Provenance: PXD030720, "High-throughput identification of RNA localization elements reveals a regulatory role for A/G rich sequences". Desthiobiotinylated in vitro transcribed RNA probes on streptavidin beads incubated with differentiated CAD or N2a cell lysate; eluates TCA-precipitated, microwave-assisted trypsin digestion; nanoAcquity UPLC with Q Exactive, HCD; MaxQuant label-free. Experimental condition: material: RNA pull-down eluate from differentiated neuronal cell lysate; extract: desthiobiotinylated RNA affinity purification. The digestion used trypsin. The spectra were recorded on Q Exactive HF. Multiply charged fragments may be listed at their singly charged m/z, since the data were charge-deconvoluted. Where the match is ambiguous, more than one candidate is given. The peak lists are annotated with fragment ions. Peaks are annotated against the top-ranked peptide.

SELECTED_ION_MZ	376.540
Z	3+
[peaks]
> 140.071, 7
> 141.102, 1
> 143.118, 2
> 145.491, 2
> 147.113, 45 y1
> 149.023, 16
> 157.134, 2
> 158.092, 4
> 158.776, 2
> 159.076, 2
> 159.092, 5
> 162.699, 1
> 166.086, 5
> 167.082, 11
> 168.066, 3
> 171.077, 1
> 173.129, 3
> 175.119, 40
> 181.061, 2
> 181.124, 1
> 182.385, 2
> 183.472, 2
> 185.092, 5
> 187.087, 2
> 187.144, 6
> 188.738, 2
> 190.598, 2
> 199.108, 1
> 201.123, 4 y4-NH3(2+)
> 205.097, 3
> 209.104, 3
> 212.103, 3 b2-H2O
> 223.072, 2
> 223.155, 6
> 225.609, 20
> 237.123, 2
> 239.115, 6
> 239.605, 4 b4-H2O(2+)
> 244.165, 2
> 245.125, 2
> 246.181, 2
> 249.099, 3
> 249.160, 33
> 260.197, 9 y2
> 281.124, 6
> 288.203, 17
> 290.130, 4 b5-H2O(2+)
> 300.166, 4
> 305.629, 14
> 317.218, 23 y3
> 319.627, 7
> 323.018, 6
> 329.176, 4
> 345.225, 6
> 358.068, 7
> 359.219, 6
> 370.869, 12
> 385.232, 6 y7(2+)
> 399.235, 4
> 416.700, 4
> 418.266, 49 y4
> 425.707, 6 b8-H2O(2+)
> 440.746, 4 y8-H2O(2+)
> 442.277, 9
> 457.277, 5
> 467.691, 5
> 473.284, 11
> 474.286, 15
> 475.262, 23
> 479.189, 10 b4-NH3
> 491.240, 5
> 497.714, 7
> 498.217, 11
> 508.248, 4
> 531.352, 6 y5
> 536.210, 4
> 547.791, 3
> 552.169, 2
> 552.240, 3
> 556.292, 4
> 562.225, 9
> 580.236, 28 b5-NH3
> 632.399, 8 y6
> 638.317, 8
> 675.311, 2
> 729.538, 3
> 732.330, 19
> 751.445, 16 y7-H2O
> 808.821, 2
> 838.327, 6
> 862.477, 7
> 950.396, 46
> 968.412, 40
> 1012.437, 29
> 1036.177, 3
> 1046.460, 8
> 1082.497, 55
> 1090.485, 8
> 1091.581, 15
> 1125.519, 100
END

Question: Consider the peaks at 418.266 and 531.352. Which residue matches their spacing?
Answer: Subtraction gives 113.086, which matches the residue mass of leucine or isoleucine (L/I) (113.084).

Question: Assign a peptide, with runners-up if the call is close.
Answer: QTEHTLTGLK (prob. 99%)

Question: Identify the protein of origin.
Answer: Fibronectin type III and SPRY domain-containing protein 1 (Fsd1, Q7TPM6), residues 227 to 236.

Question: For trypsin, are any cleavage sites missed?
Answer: Count: 0.

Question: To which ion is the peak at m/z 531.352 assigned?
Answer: m/z 531.352 is labelled y5, which refers to the last 5 residues (LTGLK), charge 1+.

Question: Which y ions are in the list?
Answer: y1, y2, y3, y4, y5, y6 and y7.